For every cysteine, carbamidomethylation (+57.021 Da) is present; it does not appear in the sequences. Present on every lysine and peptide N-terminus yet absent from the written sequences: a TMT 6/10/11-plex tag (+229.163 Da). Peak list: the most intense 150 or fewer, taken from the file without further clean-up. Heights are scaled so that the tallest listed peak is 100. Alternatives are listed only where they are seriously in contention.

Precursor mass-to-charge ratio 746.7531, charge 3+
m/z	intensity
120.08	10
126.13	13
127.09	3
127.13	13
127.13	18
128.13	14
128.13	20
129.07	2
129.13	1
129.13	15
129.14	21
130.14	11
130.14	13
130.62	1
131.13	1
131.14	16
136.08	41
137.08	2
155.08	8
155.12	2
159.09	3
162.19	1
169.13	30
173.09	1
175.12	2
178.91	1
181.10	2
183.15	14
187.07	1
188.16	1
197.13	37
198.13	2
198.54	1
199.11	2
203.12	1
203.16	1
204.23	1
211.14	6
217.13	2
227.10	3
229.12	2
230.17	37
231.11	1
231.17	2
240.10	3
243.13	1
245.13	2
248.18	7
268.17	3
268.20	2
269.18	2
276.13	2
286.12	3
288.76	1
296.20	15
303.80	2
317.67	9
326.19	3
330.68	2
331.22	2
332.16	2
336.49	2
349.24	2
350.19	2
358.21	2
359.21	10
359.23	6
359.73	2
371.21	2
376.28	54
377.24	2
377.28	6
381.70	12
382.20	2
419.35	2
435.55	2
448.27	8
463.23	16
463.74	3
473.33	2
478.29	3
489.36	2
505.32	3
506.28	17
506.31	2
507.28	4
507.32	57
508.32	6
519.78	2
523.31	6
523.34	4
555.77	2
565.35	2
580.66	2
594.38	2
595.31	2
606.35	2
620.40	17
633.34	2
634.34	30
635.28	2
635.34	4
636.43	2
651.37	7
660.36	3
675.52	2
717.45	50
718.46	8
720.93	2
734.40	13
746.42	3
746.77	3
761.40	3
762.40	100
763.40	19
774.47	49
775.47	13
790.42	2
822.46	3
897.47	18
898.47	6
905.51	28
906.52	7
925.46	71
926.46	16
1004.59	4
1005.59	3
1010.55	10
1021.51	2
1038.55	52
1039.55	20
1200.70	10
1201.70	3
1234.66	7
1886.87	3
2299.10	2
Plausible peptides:
* EFQQYLPVVMGPLMK [very strong]
PTMs: only the fixed ones | Molecular formula: C99[13C]8H170N20[15N]2O25S2 | Monoisotopic mass: 2237.2358 Da | Cleavages seen: 13 of 14 | Protein: Importin-5 (IPO5, O00410) | Protein positions: 618-632 | Residues the ladder does not order: P7-V8
Peak annotations: 120.08 is imm(F) | 126.13 is reporter | 127.09 is GP-CO internal | 127.13 is reporter | 127.13 is reporter | 128.13 is reporter | 128.13 is reporter | 129.13 is reporter | 129.13 is reporter | 129.14 is reporter | 130.14 is reporter | 130.14 is reporter | 131.13 is reporter | 131.14 is reporter | 136.08 is imm(Y) | 137.08 is imm(Y) isotope | 155.08 is GP internal | 169.13 is PV-CO internal | 183.15 is LP-CO internal | 197.13 is PV internal | 198.13 is PV internal isotope | 203.12 is VM-CO internal | 211.14 is LP internal | 230.17 is whole tag | 231.11 is VM internal | 231.17 is whole tag isotope | 268.17 is GPL internal | 276.13 is FQ internal | 286.12 is MGP internal | 296.20 is PVV internal | 331.22 is a1 | 359.21 is b1 | 359.23 is y4^2 | 359.73 is y4^2 isotope | 376.28 is y1 | 377.28 is y1 isotope | 478.29 is a2 | 506.28 is b2 | 507.28 is b2 isotope | 507.32 is y2 | 508.32 is y2 isotope | 606.35 is a3 | 620.40 is y3 | 634.34 is b3 | 635.34 is b3 isotope | 717.45 is y4 | 718.46 is y4 isotope | 734.40 is a4 | 762.40 is b4 | 763.40 is b4 isotope | 774.47 is y5 | 775.47 is y5 isotope | 897.47 is a5 | 898.47 is a5 isotope | 905.51 is y6 | 906.52 is y6 isotope | 925.46 is b5 | 926.46 is b5 isotope | 1004.59 is y7 | 1005.59 is y7 isotope | 1010.55 is a6 | 1021.51 is b6-NH3 | 1038.55 is b6 | 1039.55 is b6 isotope | 1200.70 is y9 | 1201.70 is y9 isotope | 1234.66 is b8

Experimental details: Material from Homo sapiens was analysed. Recorded for this sample: material: lung tissue; clinical group: never-smoker lung adenocarcinoma without EGFR or ALK alteration; extract: tryptic peptides, high-pH reversed-phase fraction, global proteome; fraction: 23. Enzyme: trypsin. Tandem mass spectra were obtained on Q Exactive by means of HCD fragmentation.